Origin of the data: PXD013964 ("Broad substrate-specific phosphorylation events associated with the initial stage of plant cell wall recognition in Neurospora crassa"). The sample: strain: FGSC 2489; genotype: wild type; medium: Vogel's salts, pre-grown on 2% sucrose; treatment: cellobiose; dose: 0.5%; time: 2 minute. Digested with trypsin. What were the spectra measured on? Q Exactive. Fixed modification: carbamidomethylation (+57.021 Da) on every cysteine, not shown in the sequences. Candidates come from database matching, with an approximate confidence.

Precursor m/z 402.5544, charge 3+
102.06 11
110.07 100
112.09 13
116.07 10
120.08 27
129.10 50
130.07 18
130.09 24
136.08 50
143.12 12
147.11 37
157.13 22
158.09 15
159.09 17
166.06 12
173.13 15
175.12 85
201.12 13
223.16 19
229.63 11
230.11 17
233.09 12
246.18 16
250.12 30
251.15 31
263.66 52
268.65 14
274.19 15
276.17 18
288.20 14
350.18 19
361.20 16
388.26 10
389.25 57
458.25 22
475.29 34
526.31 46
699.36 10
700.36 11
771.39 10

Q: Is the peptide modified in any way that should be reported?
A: No modification to report.

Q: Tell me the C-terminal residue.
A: R (arginine).

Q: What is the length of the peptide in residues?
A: It contains 11 residues.

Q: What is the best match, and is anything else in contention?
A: ALIHAGANPWR (0.99)

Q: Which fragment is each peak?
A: imm H 110.07; imm R-NH3 112.09; a2 157.13; y1-NH3 158.09; imm W 159.09; y1 175.12; y3++ 229.63; y2 361.20; y3 458.25; y6 700.36; y7 771.39

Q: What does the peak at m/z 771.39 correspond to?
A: m/z 771.39 = y7; the last 7 residues (AGANPWR), charge 1+.